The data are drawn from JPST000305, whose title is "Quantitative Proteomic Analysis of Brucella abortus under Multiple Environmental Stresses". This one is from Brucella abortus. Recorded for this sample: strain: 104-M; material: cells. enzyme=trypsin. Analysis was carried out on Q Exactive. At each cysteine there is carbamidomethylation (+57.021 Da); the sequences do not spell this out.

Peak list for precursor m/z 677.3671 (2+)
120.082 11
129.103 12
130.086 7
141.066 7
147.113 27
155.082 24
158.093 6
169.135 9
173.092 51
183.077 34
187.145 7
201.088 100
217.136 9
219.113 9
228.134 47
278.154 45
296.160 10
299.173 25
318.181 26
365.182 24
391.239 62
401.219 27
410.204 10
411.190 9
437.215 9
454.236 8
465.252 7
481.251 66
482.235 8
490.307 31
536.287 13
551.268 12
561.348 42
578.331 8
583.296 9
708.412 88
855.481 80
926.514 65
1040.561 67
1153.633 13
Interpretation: EALNAFFAVLMK
Match probability: 99%
Precursor mass error: +2.5 ppm | Explained intensity: 77% | Cleavages seen: 10 of 11 | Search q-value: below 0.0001 | Organism: Brucella abortus | Residues the ladder does not order: E1-A2
Interpreted peaks:
147.113  y1
278.154  y2
391.239  y3
490.307  y4
561.348  y5
708.412  y6
855.481  y7
926.514  y8
1040.561  y9
201.088  b2
129.103  y1-H2O
130.086  y1-NH3
183.077  b2-H2O
296.160  b3-H2O
410.204  b4-H2O
411.190  b4-NH3
173.092  a2
219.113  internal AF
228.134  internal LN
299.173  internal ALN
318.181  internal FAV
465.252  internal FFAV
120.082  Imm-F